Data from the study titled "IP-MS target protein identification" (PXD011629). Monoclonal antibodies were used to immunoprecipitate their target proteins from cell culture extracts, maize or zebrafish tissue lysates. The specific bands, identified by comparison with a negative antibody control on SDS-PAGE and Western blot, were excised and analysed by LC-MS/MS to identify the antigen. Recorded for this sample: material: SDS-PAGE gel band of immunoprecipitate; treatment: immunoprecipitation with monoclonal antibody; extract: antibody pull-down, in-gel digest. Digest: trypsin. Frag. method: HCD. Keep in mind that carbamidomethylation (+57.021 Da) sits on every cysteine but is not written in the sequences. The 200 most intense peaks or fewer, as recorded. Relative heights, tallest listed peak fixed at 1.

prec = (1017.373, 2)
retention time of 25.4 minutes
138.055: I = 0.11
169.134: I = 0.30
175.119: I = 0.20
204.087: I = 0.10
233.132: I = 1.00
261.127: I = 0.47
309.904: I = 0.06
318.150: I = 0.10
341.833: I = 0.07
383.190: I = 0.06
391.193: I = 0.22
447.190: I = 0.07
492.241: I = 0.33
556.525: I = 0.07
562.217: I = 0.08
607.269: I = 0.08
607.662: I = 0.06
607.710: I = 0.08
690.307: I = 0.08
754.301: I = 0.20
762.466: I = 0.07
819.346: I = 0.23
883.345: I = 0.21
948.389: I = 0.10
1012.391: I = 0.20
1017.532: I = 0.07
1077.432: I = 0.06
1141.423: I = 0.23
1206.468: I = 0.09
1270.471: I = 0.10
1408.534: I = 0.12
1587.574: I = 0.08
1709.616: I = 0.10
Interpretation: M[Oxidation]LGEDSDEEEEM[Oxidation]DTSER
Est. probability: 99%
Mods: oxidation on M1 and oxidation on M12
Chemical formula: C76H120N20O41S2
Monoisotopic mass: 2032.7361 Da
Explained intensity: 82%
Cleavages seen: 13 of 16
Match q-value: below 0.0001
Taxon: Homo sapiens
Precursor neutral mass: 2032.731 Da
Fragment ions: 175.119 y1; 391.193 y3; 492.241 y4; 607.269 y5; 754.301 y6; 883.345 y7; 1012.391 y8; 1141.423 y9; 1270.471 y10; 1587.574 y13; 261.127 b2; 318.150 b3; 447.190 b4; 562.217 b5; 690.307 y6-CH4SO; 819.346 y7-CH4SO; 948.389 y8-CH4SO; 1077.432 y9-CH4SO; 1206.468 y10-CH4SO; 1408.534 y12-CH4SO; 1709.616 y15-CH4SO; 383.190 b4-CH4SO; 233.132 a2